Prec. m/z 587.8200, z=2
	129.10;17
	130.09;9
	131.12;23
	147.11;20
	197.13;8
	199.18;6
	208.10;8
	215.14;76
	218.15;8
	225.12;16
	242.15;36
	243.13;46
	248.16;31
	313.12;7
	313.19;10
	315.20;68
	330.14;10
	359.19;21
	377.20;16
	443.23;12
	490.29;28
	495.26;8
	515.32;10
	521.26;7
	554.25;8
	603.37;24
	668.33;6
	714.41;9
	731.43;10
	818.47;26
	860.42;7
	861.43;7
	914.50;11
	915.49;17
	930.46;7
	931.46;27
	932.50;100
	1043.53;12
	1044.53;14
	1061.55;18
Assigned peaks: y1 +K 147.11 | y2 +T 248.16 | y3 +E 377.20 | y4 +L 490.29 | y5 +L 603.37 | y6 +Q 731.43 | y7 +S 818.47 | y8 +N 932.50 | y9 +E 1061.55 | b2 +LE 243.13 | y1-H2O 129.10 | y1-NH3 130.09 | y3-H2O 359.19 | y6-NH3 714.41 | y8-H2O 914.50 | y8-NH3 915.49 | y9-NH3 1044.53 | b2-H2O 225.12 | b5-H2O 554.25 | b6-NH3 668.33 | a2 215.14 | internal QL 242.15 | internal NSQ 330.14 | internal NSQL 443.23
Best match: LENSQLLETK 0.99
Formula: C50H87N13O19 | Calculated mass: 1173.6241 Da | Protein: C-Jun-amino-terminal kinase-interacting protein 3 (MAPK8IP3, Q9UPT6) | Protein positions: 425-434 | Organism: Homo sapiens | Measured neutral mass: 1173.625 Da | Residues the ladder does not order: none

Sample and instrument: Sample: Homo sapiens. Peptides were fragmented with HCD.